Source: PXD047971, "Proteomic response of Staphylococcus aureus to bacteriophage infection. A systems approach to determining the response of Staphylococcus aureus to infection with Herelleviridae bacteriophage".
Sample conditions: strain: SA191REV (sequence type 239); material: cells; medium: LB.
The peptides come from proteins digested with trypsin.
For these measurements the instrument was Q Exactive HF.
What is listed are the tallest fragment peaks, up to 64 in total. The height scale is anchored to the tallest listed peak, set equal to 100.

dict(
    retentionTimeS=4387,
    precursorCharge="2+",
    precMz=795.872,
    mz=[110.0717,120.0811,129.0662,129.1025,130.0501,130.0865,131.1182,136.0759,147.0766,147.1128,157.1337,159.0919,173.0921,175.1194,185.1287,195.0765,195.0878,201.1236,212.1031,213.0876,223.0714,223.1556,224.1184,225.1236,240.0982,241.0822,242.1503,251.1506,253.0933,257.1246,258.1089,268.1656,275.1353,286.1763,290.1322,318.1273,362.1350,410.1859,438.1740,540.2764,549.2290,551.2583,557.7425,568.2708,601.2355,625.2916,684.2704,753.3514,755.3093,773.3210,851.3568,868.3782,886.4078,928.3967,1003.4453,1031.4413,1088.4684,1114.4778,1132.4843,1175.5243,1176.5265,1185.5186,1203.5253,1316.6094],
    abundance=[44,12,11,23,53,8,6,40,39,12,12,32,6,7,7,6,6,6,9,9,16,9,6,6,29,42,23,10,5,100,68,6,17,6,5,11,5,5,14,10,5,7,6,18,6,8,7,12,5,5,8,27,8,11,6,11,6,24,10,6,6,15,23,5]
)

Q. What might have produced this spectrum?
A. WMLHGQDYTAIQQ (confidence 99%)

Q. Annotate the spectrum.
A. 110.0717 -> Imm-H, 129.0662 -> y1-H2O, 130.0501 -> y1-NH3, 136.0759 -> Imm-Y, 147.0766 -> y1, 157.1337 -> internal AI-CO, 159.0919 -> Imm-W, 173.0921 -> internal TA, 185.1287 -> internal AI, 195.0878 -> internal HG, 223.1556 -> internal LH-CO, 242.1503 -> internal IQ, 251.1506 -> internal LH, 257.1246 -> y2-H2O, 258.1089 -> y2-NH3, 268.1656 -> internal TAI-H2O, 275.1353 -> y2, 286.1763 -> internal TAI, 290.1322 -> a2, 318.1273 -> b2, 438.1740 -> internal HGQD, 540.2764 -> a4, 557.7425 -> b9-H2O^2, 568.2708 -> b4, 625.2916 -> b5, 753.3514 -> b6, 851.3568 -> b7-NH3, 868.3782 -> b7, 1003.4453 -> a8, 1031.4413 -> b8, 1114.4778 -> b9-H2O, 1132.4843 -> b9, 1175.5243 -> a10, 1176.5265 -> a10 isotope, 1185.5186 -> b10-H2O, 1203.5253 -> b10, 1316.6094 -> b11